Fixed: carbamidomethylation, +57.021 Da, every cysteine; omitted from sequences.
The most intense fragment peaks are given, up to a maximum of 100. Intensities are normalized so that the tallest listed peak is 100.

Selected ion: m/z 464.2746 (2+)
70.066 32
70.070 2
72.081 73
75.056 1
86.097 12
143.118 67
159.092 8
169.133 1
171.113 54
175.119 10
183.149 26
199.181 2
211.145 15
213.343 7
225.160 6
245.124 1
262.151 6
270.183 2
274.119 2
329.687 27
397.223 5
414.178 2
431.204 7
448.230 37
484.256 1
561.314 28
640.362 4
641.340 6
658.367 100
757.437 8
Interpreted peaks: 175.119 (y1); 262.151 (y2); 448.230 (y3); 561.314 (y4); 658.367 (y5); 329.687 (y5^2+); 757.437 (y6); 171.113 (b2); 270.183 (b3); 245.124 (y2-NH3); 431.204 (y3-NH3); 640.362 (y5-H2O); 641.340 (y5-NH3); 143.118 (a2); 183.149 (internal PL-CO); 211.145 (internal PL); 274.119 (internal WS); 397.223 (internal PLW); 484.256 (internal PLWS); 70.066 (immonium P); 72.081 (immonium V); 86.097 (immonium L/I); 159.092 (immonium W)
Candidate: GIVPLWSR
Confidence: 99%
Lower-ranked matches: nothing close
Mods: none
Formula: C44H70N12O10
Error: +0.9 ppm
Explained intensity: 96%
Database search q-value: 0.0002
Order not shown by the fragments: G1-I2

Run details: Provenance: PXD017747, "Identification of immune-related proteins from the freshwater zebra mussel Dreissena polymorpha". Taxon: Dreissena polymorpha. The proteins were cleaved with trypsin. Data acquired on Q Exactive HF.